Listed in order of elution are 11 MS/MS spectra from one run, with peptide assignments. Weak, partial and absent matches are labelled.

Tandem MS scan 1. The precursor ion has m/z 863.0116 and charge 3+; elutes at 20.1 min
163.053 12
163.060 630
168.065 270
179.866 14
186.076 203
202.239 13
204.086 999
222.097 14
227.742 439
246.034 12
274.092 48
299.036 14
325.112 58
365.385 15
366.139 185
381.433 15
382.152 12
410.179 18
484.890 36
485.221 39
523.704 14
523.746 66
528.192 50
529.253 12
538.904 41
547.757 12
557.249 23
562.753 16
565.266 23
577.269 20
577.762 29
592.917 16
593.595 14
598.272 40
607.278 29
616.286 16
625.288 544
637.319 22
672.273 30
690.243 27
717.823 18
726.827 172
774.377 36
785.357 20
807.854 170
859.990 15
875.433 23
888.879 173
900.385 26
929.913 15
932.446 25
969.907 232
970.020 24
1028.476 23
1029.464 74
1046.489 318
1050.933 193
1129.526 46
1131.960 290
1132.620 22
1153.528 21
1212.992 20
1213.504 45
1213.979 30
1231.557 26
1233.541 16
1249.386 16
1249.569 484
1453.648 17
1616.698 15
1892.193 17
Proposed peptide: N(HexNAc2Hex7)GTHFDIDK (prob. 90%)
Modifications: an N-glycan of composition HexNAc2Hex7 on N1 | Chemical formula: C103H163N15O61 | Calculated monoisotopic mass: 2586.0114 Da | Precursor error: +0.6 ppm | Explained intensity: 63% | Bonds covered: 8 of 8 | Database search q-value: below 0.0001
Annotation:
HexNAc-2H2O oxonium 168.065
HexNAc-H2O oxonium 186.076
HexNAc oxonium 204.086
HexHexNAc oxonium 366.139
b4 410.179
Y2³⁺ 484.890
Y2³⁺ isotope 485.221
Y0²⁺ 523.746
Hex2HexNAc oxonium 528.192
a5 529.253
Y3³⁺ 538.904
b5 557.249
Y4³⁺ 592.917
Y1²⁺ 625.288
y5 637.319
b6 672.273
Y2²⁺ 726.827
y6 774.377
b7 785.357
Y3²⁺ 807.854
y7 875.433
Y4²⁺ 888.879
b8 900.385
y8 932.446
Y5²⁺ 969.907
Y0 1046.489
Y1 1249.569

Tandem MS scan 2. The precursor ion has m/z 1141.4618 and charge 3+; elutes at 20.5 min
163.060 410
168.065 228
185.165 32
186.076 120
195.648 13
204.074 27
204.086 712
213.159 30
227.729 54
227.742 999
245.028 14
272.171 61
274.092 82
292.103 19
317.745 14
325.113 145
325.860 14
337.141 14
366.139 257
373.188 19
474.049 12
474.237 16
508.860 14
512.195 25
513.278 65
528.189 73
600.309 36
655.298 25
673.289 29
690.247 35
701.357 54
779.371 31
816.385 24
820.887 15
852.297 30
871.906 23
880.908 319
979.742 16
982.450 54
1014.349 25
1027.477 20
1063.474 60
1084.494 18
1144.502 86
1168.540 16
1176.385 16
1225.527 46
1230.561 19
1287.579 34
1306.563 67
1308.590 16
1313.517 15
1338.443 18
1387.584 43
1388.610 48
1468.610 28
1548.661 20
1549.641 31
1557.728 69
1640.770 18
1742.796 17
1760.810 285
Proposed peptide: VIC(cam)TGPNDTSPGSPR carrying about 1865 Da of N-glycan of unsettled composition (prob. 90%)
Annotation:
HexNAc-2H2O oxonium 168.065
a2 185.165
HexNAc-H2O oxonium 186.076
HexNAc oxonium 204.086
b2 213.159
y2 272.171
HexHexNAc oxonium 366.139
b3 373.188
b4 474.237
y5 513.278
Hex2HexNAc oxonium 528.189
y6 600.309
Y2³⁺ 655.298
y13²⁺ 673.289
y7 701.357
Y0²⁺ 779.371
y8 816.385
Y1²⁺ 880.908
Y2²⁺ 982.450
y10 1027.477
Y3²⁺ 1063.474
y11 1084.494
Y4²⁺ 1144.502
Y5²⁺ 1225.527
Y0 1557.728
Y1 1760.810

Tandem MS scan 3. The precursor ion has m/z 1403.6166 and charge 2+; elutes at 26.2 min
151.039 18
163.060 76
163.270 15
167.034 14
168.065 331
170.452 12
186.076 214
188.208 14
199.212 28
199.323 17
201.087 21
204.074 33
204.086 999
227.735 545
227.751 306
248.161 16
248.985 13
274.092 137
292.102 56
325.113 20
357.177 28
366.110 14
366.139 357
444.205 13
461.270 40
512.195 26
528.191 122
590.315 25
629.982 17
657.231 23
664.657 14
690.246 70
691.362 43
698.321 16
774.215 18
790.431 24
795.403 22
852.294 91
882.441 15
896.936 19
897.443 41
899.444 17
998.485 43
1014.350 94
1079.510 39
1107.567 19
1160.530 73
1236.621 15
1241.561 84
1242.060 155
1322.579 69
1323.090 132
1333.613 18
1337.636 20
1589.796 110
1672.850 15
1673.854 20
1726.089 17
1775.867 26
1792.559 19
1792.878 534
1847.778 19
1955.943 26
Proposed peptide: GVAEVTENVTEGGVTK carrying about 1216 Da of N-glycan of unsettled composition (prob. 90%)
Annotation:
HexNAc-2H2O oxonium 168.065
HexNAc-H2O oxonium 186.076
internal AE 201.087
HexNAc oxonium 204.086
y2 248.161
b4 357.177
HexHexNAc oxonium 366.139
internal VTEN 444.205
y5 461.270
Hex2HexNAc oxonium 528.191
y6 590.315
y7 691.362
y8 790.431
Y0²⁺ 795.403
Y1²⁺ 896.936
b9 899.444
Y2²⁺ 998.485
Y3²⁺ 1079.510
Y4²⁺ 1160.530
Y5²⁺ 1241.561
Y5²⁺ isotope 1242.060
Y0 1589.796
Y1 1792.878

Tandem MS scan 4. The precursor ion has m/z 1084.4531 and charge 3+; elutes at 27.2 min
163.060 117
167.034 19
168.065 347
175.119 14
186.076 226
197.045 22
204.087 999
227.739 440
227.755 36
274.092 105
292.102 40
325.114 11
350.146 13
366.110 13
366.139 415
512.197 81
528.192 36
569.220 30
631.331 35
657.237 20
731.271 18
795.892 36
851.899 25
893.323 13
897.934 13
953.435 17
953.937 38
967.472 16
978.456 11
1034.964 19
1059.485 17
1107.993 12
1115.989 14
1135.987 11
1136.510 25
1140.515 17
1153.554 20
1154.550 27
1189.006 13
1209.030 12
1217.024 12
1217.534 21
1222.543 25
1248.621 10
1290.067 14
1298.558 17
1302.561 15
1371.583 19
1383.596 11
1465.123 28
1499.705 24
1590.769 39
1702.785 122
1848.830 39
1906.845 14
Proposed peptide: unidentified

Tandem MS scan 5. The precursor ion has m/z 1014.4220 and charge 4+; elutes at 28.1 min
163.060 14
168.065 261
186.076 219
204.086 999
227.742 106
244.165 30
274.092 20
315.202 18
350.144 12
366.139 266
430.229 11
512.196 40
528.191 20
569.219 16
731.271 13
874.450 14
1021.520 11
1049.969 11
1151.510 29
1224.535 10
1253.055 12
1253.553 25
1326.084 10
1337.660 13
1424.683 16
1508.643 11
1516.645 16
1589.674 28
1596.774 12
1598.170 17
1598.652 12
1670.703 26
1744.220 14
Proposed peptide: GTNESDASSTQFTTEIDAPK with an N-glycan of about 1956 Da, composition not settled (prob. 90%)
Annotation:
HexNAc-2H2O oxonium 168.065
HexNAc-H2O oxonium 186.076
HexNAc oxonium 204.086
y2 244.165
y3 315.202
HexHexNAc oxonium 366.139
y4 430.229
HexHexNAcFuc oxonium 512.196
Hex2HexNAc oxonium 528.191
y8 874.450
y9 1021.520
Y0²⁺ 1049.969
Y1²⁺ 1151.510
Y1+Fuc²⁺ 1224.535
Y2²⁺ 1253.055
Y2²⁺ isotope 1253.553
Y2+Fuc²⁺ 1326.084
y12 1337.660
y13 1424.683

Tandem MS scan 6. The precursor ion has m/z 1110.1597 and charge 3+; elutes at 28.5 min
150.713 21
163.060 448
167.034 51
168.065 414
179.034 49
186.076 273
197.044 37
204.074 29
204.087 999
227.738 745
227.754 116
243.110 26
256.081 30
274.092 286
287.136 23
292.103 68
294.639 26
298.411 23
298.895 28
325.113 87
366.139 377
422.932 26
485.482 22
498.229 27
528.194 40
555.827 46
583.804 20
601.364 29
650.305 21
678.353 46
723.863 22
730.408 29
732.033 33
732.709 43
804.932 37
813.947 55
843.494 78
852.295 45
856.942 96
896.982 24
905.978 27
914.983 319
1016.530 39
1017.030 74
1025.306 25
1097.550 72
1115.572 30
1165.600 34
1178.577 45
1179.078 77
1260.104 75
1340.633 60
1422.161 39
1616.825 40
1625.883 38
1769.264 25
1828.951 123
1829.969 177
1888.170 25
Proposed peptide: ANTTQPGIIEGGQVLK, glycosylated (about 1703 Da of glycan, composition uncertain) (prob. 90%)
Annotation:
HexNAc-2H2O oxonium 168.065
HexNAc-H2O oxonium 186.076
HexNAc oxonium 204.087
internal GGQ 243.110
b3 287.136
HexHexNAc oxonium 366.139
b5-H2O 498.229
Hex2HexNAc oxonium 528.194
y11²⁺ 555.827
y6 601.364
y7 730.408
Y3³⁺ 732.033
y8 843.494
Y1²⁺ 914.983
Y2²⁺ 1016.530
Y2²⁺ isotope 1017.030
Y3²⁺ 1097.550
Y4²⁺ 1178.577
Y4²⁺ isotope 1179.078
Y0 1625.883
Y1 1828.951
Y1 isotope 1829.969

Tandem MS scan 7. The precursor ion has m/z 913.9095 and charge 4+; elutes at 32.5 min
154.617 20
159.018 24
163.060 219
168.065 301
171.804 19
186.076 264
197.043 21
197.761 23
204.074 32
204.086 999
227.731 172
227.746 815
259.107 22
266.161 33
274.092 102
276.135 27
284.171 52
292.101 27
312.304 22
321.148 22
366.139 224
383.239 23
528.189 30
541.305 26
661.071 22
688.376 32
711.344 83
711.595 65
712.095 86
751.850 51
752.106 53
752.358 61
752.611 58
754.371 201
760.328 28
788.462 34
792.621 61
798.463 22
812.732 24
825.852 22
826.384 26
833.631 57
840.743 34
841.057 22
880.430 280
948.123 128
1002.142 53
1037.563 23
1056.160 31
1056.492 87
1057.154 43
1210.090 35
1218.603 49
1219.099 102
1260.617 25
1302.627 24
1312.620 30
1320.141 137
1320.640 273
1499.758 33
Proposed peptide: FQNSSFHVNSETGTLVFSAVHK plus an N-glycan near 1216 Da; its composition is open (prob. 90%)
Annotation:
HexNAc-2H2O oxonium 168.065
HexNAc-H2O oxonium 186.076
HexNAc oxonium 204.086
b2-NH3 259.107
y2-H2O 266.161
b2 276.135
y2 284.171
HexHexNAc oxonium 366.139
y3 383.239
Hex2HexNAc oxonium 528.189
y5 541.305
y6 688.376
Y2⁴⁺ 711.344
Y2⁴⁺ isotope 711.595
Y3⁴⁺ 751.850
Y3⁴⁺ isotope 752.106
Y3⁴⁺ 2nd isotope 752.358
Y3⁴⁺ 3rd isotope 752.611
b14-NH3²⁺ 760.328
Y0³⁺ 812.732
Y1³⁺ 880.430
Y2³⁺ 948.123
Y3³⁺ 1002.142
Y4³⁺ 1056.160
Y4³⁺ isotope 1056.492
Y0²⁺ 1218.603
Y0²⁺ isotope 1219.099
Y1²⁺ 1320.141
Y1²⁺ isotope 1320.640

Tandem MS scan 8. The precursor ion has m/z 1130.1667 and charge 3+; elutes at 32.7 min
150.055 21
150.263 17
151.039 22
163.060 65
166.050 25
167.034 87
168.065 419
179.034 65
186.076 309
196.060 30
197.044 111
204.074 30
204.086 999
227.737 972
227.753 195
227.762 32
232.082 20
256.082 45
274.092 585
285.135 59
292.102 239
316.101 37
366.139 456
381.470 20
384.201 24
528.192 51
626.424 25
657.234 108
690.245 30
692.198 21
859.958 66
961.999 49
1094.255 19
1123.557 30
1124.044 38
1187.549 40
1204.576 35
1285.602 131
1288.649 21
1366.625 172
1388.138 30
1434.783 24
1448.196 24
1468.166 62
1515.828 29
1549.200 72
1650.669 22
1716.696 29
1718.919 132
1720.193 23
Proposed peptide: FHVN(HexNAc3Hex6NeuAc1)YTQPLVAVK (prob. 90%)
Modifications: an N-glycan of composition HexNAc3Hex6NeuAc1 on N4 | Chemical formula: C143H226N22O71 | Calculated monoisotopic mass: 3387.4750 Da | Precursor error: +1.0 ppm | Explained intensity: 58% | Bonds covered: 3 of 12 | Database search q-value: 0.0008
Annotation:
HexNAc-2H2O oxonium 168.065
HexNAc-H2O oxonium 186.076
HexNAc oxonium 204.086
NeuAc-H2O oxonium 274.092
b2 285.135
NeuAc oxonium 292.102
HexHexNAc oxonium 366.139
b3 384.201
Hex2HexNAc oxonium 528.192
y6 626.424
HexHexNAcNeuAc oxonium 657.234
Y1²⁺ 859.958
Y4²⁺ 1123.557
Y5²⁺ 1204.576
Y0 1515.828
Y1 1718.919

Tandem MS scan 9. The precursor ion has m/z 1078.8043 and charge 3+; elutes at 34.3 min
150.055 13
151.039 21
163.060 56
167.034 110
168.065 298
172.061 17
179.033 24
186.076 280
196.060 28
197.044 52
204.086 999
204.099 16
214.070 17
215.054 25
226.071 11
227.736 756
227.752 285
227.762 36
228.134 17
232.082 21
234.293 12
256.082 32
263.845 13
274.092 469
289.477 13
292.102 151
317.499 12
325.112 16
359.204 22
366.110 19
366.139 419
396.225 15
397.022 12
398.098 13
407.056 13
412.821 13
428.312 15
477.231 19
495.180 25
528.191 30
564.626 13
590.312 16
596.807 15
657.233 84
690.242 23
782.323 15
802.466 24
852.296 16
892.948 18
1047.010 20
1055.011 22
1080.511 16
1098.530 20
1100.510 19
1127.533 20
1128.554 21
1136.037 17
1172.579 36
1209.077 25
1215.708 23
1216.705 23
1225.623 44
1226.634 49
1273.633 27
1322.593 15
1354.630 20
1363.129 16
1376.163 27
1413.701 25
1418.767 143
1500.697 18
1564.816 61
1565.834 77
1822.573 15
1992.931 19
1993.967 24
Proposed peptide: N(HexNAc3Hex6Fuc1NeuAc1)LSVVILGASDK (prob. 90%)
Modifications: an N-glycan of composition HexNAc3Hex6Fuc1NeuAc1 on N1 | Chemical formula: C130H220N18O75 | Calculated monoisotopic mass: 3233.3954 Da | Precursor error: -1.4 ppm | Explained intensity: 56% | Bonds covered: 4 of 11 | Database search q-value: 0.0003
Annotation:
HexNAc-2H2O oxonium 168.065
HexNAc-H2O oxonium 186.076
HexNAc oxonium 204.086
b2 228.134
NeuAc-H2O oxonium 274.092
NeuAc oxonium 292.102
HexHexNAc oxonium 366.139
b4-H2O 396.225
y5 477.231
Hex2HexNAc oxonium 528.191
y6 590.312
HexHexNAcNeuAc oxonium 657.233
y8 802.466
Y0 1215.708
Y0 isotope 1216.705
Y1 1418.767
Y1+Fuc 1564.816

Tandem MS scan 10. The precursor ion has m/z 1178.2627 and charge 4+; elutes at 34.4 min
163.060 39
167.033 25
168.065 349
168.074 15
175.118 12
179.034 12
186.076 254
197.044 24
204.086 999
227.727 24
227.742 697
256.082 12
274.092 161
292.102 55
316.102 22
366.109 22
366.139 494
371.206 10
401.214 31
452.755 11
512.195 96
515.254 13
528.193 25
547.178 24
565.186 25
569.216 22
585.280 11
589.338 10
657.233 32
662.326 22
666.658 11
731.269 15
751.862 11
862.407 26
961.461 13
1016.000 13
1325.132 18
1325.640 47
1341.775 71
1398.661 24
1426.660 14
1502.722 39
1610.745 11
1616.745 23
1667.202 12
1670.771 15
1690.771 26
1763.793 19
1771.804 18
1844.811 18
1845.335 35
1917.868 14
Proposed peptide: SDVLN(HexNAc5Hex5Fuc1NeuAc1)TSLNPTSQQVAEFNPER with an M+1 precursor (prob. 90%)
Modifications: an N-glycan of composition HexNAc5Hex5Fuc1NeuAc1 on N5 | Chemical formula: C190H306N36O101 | Calculated monoisotopic mass: 4707.9915 Da | Explained intensity: 68% | Bonds covered: 8 of 21 | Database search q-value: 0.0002
Annotation:
HexNAc-2H2O oxonium 168.065
y1 175.118
HexNAc-H2O oxonium 186.076
HexNAc oxonium 204.086
NeuAc-H2O oxonium 274.092
NeuAc oxonium 292.102
HexHexNAc oxonium 366.139
y3 401.214
HexHexNAcFuc oxonium 512.195
y4 515.254
Hex2HexNAc oxonium 528.193
HexHexNAcNeuAc oxonium 657.233
y5 662.326
y13²⁺ 751.862
y7 862.407
y8 961.461
Y1²⁺ 1325.132
Y1²⁺ isotope 1325.640
Y2²⁺ 1426.660
y13 1502.722
y14 1616.745

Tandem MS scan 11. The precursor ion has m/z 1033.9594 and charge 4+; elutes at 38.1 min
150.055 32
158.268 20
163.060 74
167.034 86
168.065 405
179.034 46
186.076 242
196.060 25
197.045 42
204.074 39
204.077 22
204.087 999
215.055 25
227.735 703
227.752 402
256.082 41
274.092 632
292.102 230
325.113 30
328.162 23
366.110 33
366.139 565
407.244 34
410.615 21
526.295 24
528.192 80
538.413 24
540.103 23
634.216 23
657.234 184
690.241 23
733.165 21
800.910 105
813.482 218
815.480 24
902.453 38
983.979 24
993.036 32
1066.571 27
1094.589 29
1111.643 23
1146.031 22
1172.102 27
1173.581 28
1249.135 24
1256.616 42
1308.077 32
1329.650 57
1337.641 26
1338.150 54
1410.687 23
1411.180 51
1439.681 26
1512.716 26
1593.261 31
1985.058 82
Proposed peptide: NNVTEIQGIPGAASGLIK, glycosylated (about 2351 Da of glycan, composition uncertain) (prob. 90%)
Annotation:
HexNAc-2H2O oxonium 168.065
HexNAc-H2O oxonium 186.076
HexNAc oxonium 204.087
NeuAc-H2O oxonium 274.092
NeuAc oxonium 292.102
b3 328.162
HexHexNAc oxonium 366.139
y9²⁺ 407.244
Hex2HexNAc oxonium 528.192
HexHexNAcNeuAc oxonium 657.234
y9 813.482
Y1²⁺ 993.036
y12 1111.643
Y4²⁺ 1256.616
Y5²⁺ 1337.641
Y5²⁺ isotope 1338.150
Y1 1985.058

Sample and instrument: Enzyme: trypsin. Fragmented by HCD.